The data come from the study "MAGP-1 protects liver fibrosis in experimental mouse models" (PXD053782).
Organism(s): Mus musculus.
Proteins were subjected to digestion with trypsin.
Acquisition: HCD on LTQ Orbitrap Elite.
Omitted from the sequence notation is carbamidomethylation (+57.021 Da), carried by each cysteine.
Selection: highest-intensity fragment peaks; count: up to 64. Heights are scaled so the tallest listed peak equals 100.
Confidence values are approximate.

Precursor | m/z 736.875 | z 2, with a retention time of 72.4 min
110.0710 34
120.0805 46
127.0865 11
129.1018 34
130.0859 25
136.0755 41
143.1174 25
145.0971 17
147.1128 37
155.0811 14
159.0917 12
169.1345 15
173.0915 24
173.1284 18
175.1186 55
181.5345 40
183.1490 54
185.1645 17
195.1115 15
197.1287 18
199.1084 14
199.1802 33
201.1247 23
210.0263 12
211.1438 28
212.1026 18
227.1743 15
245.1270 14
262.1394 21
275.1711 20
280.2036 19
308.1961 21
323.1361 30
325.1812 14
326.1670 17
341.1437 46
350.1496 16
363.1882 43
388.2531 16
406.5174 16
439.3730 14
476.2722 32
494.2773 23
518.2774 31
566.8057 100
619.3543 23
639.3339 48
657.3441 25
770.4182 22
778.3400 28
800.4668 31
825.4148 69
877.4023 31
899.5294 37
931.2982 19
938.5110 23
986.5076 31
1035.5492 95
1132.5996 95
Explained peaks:
  566.8057 y9^2+
  1035.5492 y8
  1132.5996 y9
  825.4148 y6
  183.1490 internal PI-28
  639.3339 y5
  341.1437 b4
  363.1882 y3
  136.0755 imm. Y
  147.1128 y1
  129.1018 y1-18
  476.2722 y4
  518.2774 y8^2+
  323.1361 b4-18
  211.1438 internal PI
  130.0859 y1-17
  173.0915 internal AT
  494.2773 internal PPIW
  770.4182 internal PPIWYL
  308.1961 internal PPI
  262.1394 y2
  212.1026 a3
  145.0971 internal AT-28
  350.1496 internal WY
  195.1115 internal PP
  199.1084 internal TP
  155.0811 internal AT-18
  159.0917 imm. W
What it could be:
* [Gln->pyro-Glu]-QGATPPIWYLTDK (prob. 0.99)
PTMs: cyclisation to pyroglutamate on the N-terminus
Molecular formula: C70H101N15O20
Calculated monoisotopic mass: 1471.7347 Da
Explained intensity: 58%
Bonds covered: 8 of 12
Protein match: Double-stranded RNA-specific adenosine deaminase (Adar, Q99MU3)
Organism: Mus musculus
Observed mass: 1471.735 Da
Residues the ladder does not order: Q1-T4, P6-I7
Another precursor seems to contribute: ILSLVSDPESGIVVNGQLIGAK, 3+, precursor 737.09. Ions: b2 227.1743, y3 275.1711, y4 388.2531, y8 800.4668, y9 899.5294